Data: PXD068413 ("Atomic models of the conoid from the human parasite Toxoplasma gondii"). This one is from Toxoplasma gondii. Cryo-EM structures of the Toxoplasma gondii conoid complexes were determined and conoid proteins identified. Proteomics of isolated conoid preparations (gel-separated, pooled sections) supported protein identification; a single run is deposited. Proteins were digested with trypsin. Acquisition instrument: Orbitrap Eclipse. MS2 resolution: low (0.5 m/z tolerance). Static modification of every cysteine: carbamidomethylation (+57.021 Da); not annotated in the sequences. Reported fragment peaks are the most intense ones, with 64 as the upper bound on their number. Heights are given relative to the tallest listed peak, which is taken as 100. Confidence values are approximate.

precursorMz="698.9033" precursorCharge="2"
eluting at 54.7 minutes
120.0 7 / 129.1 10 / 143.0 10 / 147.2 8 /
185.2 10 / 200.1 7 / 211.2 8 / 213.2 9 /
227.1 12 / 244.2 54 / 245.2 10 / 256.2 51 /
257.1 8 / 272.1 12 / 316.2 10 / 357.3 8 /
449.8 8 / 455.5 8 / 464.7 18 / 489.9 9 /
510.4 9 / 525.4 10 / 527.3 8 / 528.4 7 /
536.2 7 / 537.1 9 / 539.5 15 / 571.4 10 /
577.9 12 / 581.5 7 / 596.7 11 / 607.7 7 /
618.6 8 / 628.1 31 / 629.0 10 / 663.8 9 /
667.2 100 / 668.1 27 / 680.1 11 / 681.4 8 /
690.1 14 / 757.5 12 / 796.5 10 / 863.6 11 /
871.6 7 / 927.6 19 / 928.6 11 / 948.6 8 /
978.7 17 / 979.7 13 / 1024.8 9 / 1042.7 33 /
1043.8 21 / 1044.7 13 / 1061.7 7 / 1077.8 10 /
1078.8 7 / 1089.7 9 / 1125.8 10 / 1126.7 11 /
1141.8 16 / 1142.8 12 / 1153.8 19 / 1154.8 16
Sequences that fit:
* AALVDGIRPM[+15.9949]LPK (confidence 99%)
PTMs: oxidation on M10; Precursor mass error: +0.9 ppm; Share of listed intensity explained: 45%; Backbone bonds with an ion: 11 of 12; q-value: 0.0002; Source protein: Microneme protein MIC11 (MIC11, A0A125YJF8); Residues: 169-181; Observed mass: 1395.792 Da
Peaks accounted for: 244.2 = y2 | 256.2 = b3 | 1042.7 = y9 | 628.1 = y11^2+ | 1043.8 = y9 iso1 | 1153.8 = b11 | 927.6 = y8 | 464.7 = y8^2+ | 1141.8 = y10 | 1154.8 = b11 iso1 | 690.1 = precursor-H2O^2+ | 1142.8 = y10 iso1 | 757.5 = y6 | 227.1 = y2-NH3 | 928.6 = y8 iso1 | 143.0 = b2 | 129.1 = y1-H2O | 796.5 = b8 | 571.4 = y10^2+ | 663.8 = y12^2+ | 147.2 = y1 | 357.3 = y3 | 527.3 = b6